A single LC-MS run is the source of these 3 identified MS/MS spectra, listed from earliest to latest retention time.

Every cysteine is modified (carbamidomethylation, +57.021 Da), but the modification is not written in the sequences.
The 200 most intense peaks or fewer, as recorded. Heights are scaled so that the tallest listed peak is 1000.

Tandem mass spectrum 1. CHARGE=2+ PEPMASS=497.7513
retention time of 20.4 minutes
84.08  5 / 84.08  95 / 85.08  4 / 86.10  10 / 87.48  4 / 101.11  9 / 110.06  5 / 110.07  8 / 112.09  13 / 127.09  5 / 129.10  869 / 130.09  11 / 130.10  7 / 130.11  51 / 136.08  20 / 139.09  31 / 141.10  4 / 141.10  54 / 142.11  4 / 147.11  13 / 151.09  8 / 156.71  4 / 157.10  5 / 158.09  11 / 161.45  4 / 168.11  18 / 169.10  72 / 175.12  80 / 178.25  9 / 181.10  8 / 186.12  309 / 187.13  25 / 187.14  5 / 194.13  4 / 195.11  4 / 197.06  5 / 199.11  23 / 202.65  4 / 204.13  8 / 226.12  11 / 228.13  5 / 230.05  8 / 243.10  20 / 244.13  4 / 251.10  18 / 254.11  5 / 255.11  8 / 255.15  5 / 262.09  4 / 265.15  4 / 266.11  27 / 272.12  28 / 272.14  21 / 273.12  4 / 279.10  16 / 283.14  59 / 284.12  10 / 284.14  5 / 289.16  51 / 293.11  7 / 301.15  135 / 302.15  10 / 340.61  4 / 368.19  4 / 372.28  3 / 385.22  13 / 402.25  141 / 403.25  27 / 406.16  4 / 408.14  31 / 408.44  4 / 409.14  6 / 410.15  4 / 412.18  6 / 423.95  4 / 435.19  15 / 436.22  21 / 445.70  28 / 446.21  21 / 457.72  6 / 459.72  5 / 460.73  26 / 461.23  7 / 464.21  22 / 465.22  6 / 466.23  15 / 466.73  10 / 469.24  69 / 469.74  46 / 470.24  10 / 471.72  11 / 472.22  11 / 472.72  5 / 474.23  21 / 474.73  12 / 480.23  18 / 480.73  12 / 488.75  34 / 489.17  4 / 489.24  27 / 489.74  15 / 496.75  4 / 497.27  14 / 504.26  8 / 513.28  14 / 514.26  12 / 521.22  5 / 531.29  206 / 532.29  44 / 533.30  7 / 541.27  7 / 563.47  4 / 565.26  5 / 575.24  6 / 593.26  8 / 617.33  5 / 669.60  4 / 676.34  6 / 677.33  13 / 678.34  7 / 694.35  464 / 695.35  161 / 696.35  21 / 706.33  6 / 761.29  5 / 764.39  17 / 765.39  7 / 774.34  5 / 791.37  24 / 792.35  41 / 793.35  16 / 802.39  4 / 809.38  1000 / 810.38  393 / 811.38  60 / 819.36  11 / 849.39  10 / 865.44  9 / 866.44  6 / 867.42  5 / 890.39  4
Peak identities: imm. K-NH3 = 84.08; imm. K-NH3 13C = 85.08; imm. L/I = 86.10; imm. K = 101.11; imm. R-NH3 = 112.09; imm. Y = 136.08; y1-NH3+ = 158.09; b2-H2O+ = 168.11; b2-NH3+ = 169.10; y1+ = 175.12; b2+ = 186.12; b2+ 13C = 187.13; int. LN = 228.13; int. KD = 244.13; int. DY-CO = 251.10; y2-NH3+ = 272.14; int. DY = 279.10; b3-H2O+ = 283.14; b3-NH3+ = 284.12; b3-H2O+ 13C = 284.14; y2+ = 289.16; int. YE = 293.11; b3+ = 301.15; b3+ 13C = 302.15; y3-NH3+ = 385.22; y3+ = 402.25; y3+ 13C = 403.25; int. DYE = 408.14; int. DYE 13C = 409.14; a4+ = 436.22; y7-NH3++ = 460.73; y7-NH3++ 13C = 461.23; b4+ = 464.21; b4+ 13C = 465.22; y7++ = 469.24; y7++ 13C = 469.74; y7++ 13C2 = 470.24; precursor-H2O++ = 488.75; precursor-NH3++ = 489.24; precursor-NH3++ 13C = 489.74; y4-H2O+ = 513.28; y4-NH3+ = 514.26; y4+ = 531.29; y4+ 13C = 532.29; y4+ 13C2 = 533.30; a5+ = 565.26; b5-H2O+ = 575.24; b5+ = 593.26; y5-H2O+ = 676.34; y5-NH3+ = 677.33; y5+ = 694.35; y5+ 13C = 695.35; y5+ 13C2 = 696.35; b6+ = 706.33; y6-H2O+ = 791.37; y6-NH3+ = 792.35; y6-NH3+ 13C = 793.35; y6+ = 809.38; y6+ 13C = 810.38; y6+ 13C2 = 811.38
Proposed sequence: GKDYELNR (almost certain)
Molecular formula: C42H67N13O15; Backbone bonds with an ion: 7 of 7

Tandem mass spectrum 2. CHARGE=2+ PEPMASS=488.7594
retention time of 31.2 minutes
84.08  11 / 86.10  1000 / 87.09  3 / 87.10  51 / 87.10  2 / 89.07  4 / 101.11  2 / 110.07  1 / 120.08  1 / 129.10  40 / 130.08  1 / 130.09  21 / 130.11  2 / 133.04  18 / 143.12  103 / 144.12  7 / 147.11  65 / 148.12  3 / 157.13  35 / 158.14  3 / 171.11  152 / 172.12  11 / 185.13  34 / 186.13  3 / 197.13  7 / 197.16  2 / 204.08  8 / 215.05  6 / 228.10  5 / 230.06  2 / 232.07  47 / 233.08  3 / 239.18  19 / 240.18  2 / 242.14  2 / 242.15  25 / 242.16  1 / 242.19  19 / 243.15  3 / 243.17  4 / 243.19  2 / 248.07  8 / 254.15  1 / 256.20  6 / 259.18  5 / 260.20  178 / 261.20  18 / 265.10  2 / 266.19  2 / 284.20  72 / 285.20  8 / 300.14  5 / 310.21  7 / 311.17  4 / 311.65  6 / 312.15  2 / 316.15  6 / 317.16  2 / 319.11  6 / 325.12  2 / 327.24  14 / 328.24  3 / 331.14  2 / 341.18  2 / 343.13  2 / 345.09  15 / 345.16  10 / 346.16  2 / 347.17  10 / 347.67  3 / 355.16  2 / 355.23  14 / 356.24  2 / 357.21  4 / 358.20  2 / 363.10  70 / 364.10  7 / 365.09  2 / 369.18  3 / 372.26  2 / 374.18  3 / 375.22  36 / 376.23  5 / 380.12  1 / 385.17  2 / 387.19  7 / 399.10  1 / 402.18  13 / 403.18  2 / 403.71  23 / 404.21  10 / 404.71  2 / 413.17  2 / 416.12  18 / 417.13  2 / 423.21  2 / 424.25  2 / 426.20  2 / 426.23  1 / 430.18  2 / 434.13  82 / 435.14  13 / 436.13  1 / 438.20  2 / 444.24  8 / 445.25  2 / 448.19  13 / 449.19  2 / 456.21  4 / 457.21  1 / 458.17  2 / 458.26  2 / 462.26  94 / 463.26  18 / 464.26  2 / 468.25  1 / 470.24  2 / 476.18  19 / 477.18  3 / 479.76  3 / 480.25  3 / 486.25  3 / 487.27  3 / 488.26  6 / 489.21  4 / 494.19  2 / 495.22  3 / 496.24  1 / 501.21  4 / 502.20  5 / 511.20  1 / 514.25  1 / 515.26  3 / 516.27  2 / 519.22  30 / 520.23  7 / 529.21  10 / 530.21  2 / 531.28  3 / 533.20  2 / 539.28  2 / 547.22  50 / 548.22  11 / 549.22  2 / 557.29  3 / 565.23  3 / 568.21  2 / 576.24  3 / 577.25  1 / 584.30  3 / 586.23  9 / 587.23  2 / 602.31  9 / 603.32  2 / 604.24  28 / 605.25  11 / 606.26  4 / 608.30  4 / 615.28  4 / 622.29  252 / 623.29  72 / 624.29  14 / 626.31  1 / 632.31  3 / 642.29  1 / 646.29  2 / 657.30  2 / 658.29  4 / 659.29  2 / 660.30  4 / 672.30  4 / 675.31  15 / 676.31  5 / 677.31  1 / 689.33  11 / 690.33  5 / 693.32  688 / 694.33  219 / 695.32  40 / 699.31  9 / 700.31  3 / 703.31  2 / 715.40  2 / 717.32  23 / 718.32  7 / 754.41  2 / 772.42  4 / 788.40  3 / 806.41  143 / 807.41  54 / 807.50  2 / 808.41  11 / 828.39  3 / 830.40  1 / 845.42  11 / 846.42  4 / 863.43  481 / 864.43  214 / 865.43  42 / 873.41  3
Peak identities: imm. K-NH3 = 84.08; imm. L/I = 86.10; imm. L/I 13C = 87.10; imm. K = 101.11; y1-H2O+ = 129.10; y1-NH3+ = 130.09; y1-H2O+ 13C = 130.11; imm. C(cam) = 133.04; a2+ = 143.12; a2+ 13C = 144.12; y1+ = 147.11; y1+ 13C = 148.12; int. IA-CO = 157.13; int. IA-CO 13C = 158.14; b2+ = 171.11; b2+ 13C = 172.12; int. IA = 185.13; int. IA 13C = 186.13; int. AC-CO = 204.08; int. CS-H2O = 230.06; int. AC = 232.07; int. AC 13C = 233.08; int. GIA = 242.15; y2-H2O+ = 242.19; int. GIA 13C = 243.15; y2-NH3+ = 243.17; y2-H2O+ 13C = 243.19; int. CS = 248.07; a3+ = 256.20; y2+ = 260.20; y2+ 13C = 261.20; b3-H2O+ = 266.19; b3+ = 284.20; b3+ 13C = 285.20; y5++ = 311.65; y5++ 13C = 312.15; int. SDL = 316.15; int. ACS = 319.11; a4+ = 327.24; a4+ 13C = 328.24; int. CSD-H2O = 345.09; int. IAC = 345.16; int. IAC 13C = 346.16; y6++ = 347.17; y6++ 13C = 347.67; b4+ = 355.23; b4+ 13C = 356.24; y3-H2O+ = 357.21; y3-NH3+ = 358.20; int. CSD = 363.10; int. CSD 13C = 364.10; y3+ = 375.22; y3+ 13C = 376.23; int. GIAC = 402.18; int. GIAC 13C = 403.18; y7++ = 403.71; y7++ 13C = 404.21; y7++ 13C2 = 404.71; y8-H2O++ = 423.21; int. ACSD = 434.13; int. ACSD 13C = 435.14; y4-H2O+ = 444.24; y4-H2O+ 13C = 445.25; y4+ = 462.26; y4+ 13C = 463.26; y4+ 13C2 = 464.26; int. CSDL = 476.18; int. CSDL 13C = 477.18; precursor-H2O++ = 479.76; precursor-H2O++ 13C = 480.25; a5+ = 487.27; b5+ = 515.26; b5+ 13C = 516.27; y5-NH3+ = 605.25; y5-NH3+ 13C = 606.26; y5+ = 622.29; y5+ 13C = 623.29; y5+ 13C2 = 624.29; y6-H2O+ = 675.31; y6-H2O+ 13C = 676.31; a7+ = 689.33; a7+ 13C = 690.33; y6+ = 693.32; y6+ 13C = 694.33; y6+ 13C2 = 695.32; b7-H2O+ = 699.31; b7-H2O+ 13C = 700.31; b7+ = 717.32; b7+ 13C = 718.32; y7-H2O+ = 788.40; y7+ = 806.41; y7+ 13C = 807.41; y7+ 13C2 = 808.41; b8+ = 830.40; y8-H2O+ = 845.42; y8-H2O+ 13C = 846.42; y8+ = 863.43; y8+ 13C = 864.43; y8+ 13C2 = 865.43
Proposed sequence: LGIACSDLK (almost certain)
Molecular formula: C41H73N11O14S; Backbone bonds with an ion: 8 of 8; Organism: Prevotella intermedia

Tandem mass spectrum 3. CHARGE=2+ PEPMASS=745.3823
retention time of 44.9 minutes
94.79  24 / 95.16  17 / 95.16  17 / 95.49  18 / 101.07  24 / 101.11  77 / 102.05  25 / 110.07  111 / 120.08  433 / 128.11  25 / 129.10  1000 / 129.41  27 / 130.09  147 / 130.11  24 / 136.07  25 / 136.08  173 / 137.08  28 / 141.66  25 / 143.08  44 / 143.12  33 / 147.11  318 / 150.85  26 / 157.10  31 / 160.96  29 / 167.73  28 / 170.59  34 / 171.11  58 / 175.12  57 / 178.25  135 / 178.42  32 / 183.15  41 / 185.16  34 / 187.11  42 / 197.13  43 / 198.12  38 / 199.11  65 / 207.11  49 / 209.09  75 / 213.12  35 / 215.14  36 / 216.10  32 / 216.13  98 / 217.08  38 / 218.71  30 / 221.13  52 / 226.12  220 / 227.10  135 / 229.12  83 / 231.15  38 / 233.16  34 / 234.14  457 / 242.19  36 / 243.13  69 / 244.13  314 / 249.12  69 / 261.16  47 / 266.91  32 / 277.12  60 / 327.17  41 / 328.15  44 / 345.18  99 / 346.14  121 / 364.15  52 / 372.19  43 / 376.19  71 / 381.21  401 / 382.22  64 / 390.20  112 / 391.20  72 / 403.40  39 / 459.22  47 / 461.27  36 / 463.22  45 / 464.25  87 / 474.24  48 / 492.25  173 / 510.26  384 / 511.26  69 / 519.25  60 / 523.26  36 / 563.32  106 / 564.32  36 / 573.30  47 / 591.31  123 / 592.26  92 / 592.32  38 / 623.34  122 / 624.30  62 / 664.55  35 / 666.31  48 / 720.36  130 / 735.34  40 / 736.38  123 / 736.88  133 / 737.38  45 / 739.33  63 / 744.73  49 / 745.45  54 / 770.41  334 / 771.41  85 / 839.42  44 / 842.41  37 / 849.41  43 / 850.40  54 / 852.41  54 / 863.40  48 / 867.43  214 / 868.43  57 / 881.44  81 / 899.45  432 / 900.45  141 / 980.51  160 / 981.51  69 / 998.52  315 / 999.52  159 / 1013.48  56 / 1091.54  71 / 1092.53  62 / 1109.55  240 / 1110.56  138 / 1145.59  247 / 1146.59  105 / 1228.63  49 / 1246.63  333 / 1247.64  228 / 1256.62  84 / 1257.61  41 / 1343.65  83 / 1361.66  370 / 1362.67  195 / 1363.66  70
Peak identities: a1+ = 101.11; imm. E = 102.05; imm. F = 120.08; y1-H2O+ = 129.10; y1-NH3+ = 130.09; y1-H2O+ 13C = 130.11; y1+ = 147.11; int. IE-CO = 215.14; a2+ = 216.13; int. DT = 217.08; int. TF-CO = 221.13; b2-H2O+ = 226.12; b2-NH3+ = 227.10; int. VE = 229.12; int. FI-CO = 233.16; y2+ = 234.14; int. IE = 243.13; b2+ = 244.13; int. TF = 249.12; int. FI = 261.16; int. EF = 277.12; b3-H2O+ = 327.17; b3-NH3+ = 328.15; b3+ = 345.18; int. DTF-H2O = 346.14; int. DTF = 364.15; int. EFI-H2O = 372.19; int. FVE = 376.19; y3+ = 381.21; y3+ 13C = 382.22; int. EFI = 390.20; int. DTFV = 463.22; a4+ = 464.25; b4-H2O+ = 474.24; b4+ = 492.25; y4+ = 510.26; y4+ 13C = 511.26; int. EFIE = 519.25; int. FVEF = 523.26; a5+ = 563.32; a5+ 13C = 564.32; y9++ = 573.30; b5+ = 591.31; b5+ 13C = 592.32; y5+ = 623.34; b6+ = 720.36; precursor-H2O++ = 736.38; precursor-H2O++ 13C = 736.88; precursor-H2O++ 13C2 = 737.38; y6+ = 770.41; y6+ 13C = 771.41; b7-H2O+ = 849.41; b7-NH3+ = 850.40; b7+ = 867.43; b7+ 13C = 868.43; y7-H2O+ = 881.44; y7+ = 899.45; y7+ 13C = 900.45; b8+ = 980.51; b8+ 13C = 981.51; y8+ = 998.52; y8+ 13C = 999.52; b9-H2O+ = 1091.54; b9-NH3+ = 1092.53; b9+ = 1109.55; b9+ 13C = 1110.56; y9+ = 1145.59; y9+ 13C = 1146.59; y10-H2O+ = 1228.63; y10+ = 1246.63; y10+ 13C = 1247.64; b10+ = 1256.62; b11+ = 1343.65; y11+ = 1361.66; y11+ 13C = 1362.67; y11+ 13C2 = 1363.66
Proposed sequence: KDTFVEFIEFSK (almost certain)
Molecular formula: C71H104N14O21; Backbone bonds with an ion: 11 of 11

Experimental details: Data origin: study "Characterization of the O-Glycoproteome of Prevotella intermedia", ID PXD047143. Organism(s): Prevotella intermedia ATCC 25611 = DSM 20706. The digestion used trypsin. Spectra were acquired on Orbitrap Fusion Lumos.